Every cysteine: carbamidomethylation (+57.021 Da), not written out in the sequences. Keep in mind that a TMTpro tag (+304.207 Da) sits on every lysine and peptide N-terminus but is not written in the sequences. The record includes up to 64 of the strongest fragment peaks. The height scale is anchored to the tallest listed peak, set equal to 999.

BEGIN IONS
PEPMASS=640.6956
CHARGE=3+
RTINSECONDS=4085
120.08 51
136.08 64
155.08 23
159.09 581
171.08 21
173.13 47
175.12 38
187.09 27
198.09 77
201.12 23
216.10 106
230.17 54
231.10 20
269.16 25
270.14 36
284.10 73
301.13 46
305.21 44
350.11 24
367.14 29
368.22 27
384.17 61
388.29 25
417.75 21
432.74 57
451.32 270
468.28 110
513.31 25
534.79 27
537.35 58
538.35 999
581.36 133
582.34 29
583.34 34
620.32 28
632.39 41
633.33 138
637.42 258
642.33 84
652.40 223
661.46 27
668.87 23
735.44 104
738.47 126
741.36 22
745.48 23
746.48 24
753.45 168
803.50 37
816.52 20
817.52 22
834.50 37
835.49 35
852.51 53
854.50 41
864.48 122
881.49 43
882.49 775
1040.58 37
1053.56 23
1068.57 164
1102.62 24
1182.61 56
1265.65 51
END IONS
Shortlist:
1. YLATEWNTVSK 99%
Modifications: only the fixed ones; Chemical formula: C76[13C]14H140N16[15N]4O25; Monoisotopic mass: 1919.0650 Da; Precursor error: +0.0 ppm; Explained intensity: 78%; Bonds covered: 10 of 10; Order taken from the database: none
Fragment matches: imm(Y) (136.08), imm(W) (159.09), int TV-CO (173.13), int NT-H2O (198.09), int TV (201.12), int NT (216.10), int TE (231.10), int WN (301.13), intact tag (305.21), y5-H2O²⁺ (417.75), y1 (451.32), b1 (468.28), y2 (538.35), b2 (581.36), y3 (637.42), b3 (652.40), b4-H2O (735.44), y4 (738.47), b4 (753.45), y5-H2O (834.50), y5-NH3 (835.49), y5 (852.51), a5 (854.50), b5-H2O (864.48), b5 (882.49), a6 (1040.58), b6 (1068.57), b7 (1182.61), b8-H2O (1265.65)

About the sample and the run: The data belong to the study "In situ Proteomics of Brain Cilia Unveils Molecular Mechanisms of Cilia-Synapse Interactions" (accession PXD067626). This one is from Mus musculus. Experimental condition: extract: streptavidin-enriched biotinylated proteins; fraction: fraction 8. Digestion: trypsin. Fragmentation was done with HCD.